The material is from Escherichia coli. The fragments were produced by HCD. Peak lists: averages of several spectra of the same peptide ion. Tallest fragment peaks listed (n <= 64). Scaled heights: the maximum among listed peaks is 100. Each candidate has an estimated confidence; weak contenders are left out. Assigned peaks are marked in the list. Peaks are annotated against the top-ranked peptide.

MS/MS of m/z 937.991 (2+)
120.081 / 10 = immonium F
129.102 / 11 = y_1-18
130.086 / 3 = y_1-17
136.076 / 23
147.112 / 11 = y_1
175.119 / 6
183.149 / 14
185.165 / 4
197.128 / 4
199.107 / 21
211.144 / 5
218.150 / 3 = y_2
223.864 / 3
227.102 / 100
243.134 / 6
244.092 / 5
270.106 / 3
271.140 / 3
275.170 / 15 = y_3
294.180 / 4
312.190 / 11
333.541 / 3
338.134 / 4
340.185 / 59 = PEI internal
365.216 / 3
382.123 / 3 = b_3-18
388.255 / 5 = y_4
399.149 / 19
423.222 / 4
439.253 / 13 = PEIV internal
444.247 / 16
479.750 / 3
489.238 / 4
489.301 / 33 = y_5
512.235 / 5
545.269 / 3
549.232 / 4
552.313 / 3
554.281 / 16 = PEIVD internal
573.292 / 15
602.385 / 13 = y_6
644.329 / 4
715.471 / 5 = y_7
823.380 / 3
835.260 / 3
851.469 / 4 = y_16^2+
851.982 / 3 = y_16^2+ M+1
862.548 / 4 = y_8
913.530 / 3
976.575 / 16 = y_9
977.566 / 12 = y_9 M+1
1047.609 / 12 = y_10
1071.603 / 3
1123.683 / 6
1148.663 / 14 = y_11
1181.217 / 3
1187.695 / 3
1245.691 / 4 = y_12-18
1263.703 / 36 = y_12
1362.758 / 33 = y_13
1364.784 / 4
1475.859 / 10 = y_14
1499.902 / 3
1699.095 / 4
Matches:
* E[+43.9898]PEIVDTANFLITLGAK (confidence 55%)
* EPE[+43.9898]IVDTANFLITLGAK (confidence 40%)
Source protein: UDP-N-acetylglucosamine 1-carboxyvinyltransferase (murA, P0A749)
Protein positions: 188-204